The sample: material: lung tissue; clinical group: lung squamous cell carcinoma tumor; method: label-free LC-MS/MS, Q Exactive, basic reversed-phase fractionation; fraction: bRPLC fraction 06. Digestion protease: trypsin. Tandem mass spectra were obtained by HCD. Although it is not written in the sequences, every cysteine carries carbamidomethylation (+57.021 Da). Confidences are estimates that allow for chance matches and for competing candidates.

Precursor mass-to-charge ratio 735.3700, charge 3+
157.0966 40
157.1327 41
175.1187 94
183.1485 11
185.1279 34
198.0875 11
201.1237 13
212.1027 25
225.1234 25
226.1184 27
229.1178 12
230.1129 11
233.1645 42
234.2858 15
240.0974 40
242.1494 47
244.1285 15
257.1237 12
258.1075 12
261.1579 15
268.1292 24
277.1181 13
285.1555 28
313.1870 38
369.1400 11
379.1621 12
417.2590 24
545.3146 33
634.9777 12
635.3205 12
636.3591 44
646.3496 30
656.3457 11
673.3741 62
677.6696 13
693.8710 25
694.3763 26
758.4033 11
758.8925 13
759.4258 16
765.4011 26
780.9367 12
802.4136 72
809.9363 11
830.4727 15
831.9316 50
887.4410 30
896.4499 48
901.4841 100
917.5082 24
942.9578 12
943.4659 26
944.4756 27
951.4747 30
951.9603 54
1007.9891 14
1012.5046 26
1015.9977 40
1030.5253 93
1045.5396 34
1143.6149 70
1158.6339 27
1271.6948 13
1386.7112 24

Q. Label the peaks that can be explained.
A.
- b1, 157.0966
- y1, 175.1187
- int EV-CO, 201.1237
- int EV, 229.1178
- int QE-CO, 230.1129
- int QE-H2O, 240.0974
- int DK, 244.1285
- int QQ, 257.1237
- int QE, 258.1075
- b2-NH3, 268.1292
- int EF, 277.1181
- b2, 285.1555
- y3, 417.2590
- y4, 545.3146
- y10++, 636.3591
- y5-NH3, 656.3457
- y5, 673.3741
- y11++, 693.8710
- y11++ isotope, 694.3763
- y12++, 758.4033
- y6, 802.4136
- y13++, 831.9316
- y14-H2O++, 887.4410
- y14++, 896.4499
- y7, 901.4841
- y15-H2O++, 951.4747
- y15-NH3++, 951.9603
- y8-H2O, 1012.5046
- y16-NH3++, 1015.9977
- y8, 1030.5253
- y9, 1143.6149
- y10, 1271.6948
- y11, 1386.7112

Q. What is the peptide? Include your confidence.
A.
1. (carb)-LQQEFEDKLEVEQQNKR: 99%

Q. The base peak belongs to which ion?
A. Peak at m/z 901.4841, assigned y7: the last 7 residues (VEQQNKR), charge 1+.

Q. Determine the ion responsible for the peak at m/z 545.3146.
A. That peak, m/z 545.3146, is y4: the last 4 residues (QNKR), charge 1+.

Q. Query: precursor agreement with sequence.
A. Expected m/z 735.3696; deviation +0.6 ppm.

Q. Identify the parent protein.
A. Unconventional myosin-XVIIIa (MYO18A, Q92614), residues 1389 to 1405.